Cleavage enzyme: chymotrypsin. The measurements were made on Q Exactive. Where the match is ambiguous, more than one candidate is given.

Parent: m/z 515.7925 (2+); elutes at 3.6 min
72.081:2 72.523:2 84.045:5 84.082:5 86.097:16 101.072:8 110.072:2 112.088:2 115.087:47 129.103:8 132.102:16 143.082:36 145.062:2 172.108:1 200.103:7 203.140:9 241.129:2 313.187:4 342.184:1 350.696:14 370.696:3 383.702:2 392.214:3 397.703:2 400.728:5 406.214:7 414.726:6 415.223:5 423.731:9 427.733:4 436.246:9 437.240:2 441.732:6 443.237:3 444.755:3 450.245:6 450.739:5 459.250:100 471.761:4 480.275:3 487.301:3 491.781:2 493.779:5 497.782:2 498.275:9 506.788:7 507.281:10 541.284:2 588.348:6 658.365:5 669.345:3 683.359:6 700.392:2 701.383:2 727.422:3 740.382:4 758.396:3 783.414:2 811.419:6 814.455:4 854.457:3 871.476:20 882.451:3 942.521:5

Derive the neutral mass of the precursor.
The m/z less the proton mass (1.00728), all multiplied by 2, is 1029.570 Da.

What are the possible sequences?
AAGSRTRQAL, high

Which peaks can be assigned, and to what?
imm Q-NH3	84.05
imm L/I	86.10
imm Q	101.07
imm R-NH3	112.09
a(2)	115.09
y(1)	132.10
b(2)	143.08
int GS	145.06
a(3)	172.11
b(3)	200.10
y(2)	203.14
y(3)-H2O	313.19
b(7)-NH3++	342.18
b(7)++	350.70
b(8)-NH3++	406.21
b(8)++	414.73
y(8)-NH3++	436.25
b(9)-NH3++	441.73
b(5)	443.24
y(8)++	444.76
b(9)++	450.25
y(9)-NH3++	471.76
y(9)++	480.28
y(4)	487.30
p-H2O++	506.79
p-NH3++	507.28
y(5)	588.35
b(7)-NH3	683.36
b(7)	700.39
y(6)-NH3	727.42
b(8)-NH3	811.42
y(7)-NH3	814.46
y(8)-NH3	871.48
b(9)-NH3	882.45
y(9)-NH3	942.52

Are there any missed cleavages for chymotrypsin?
No.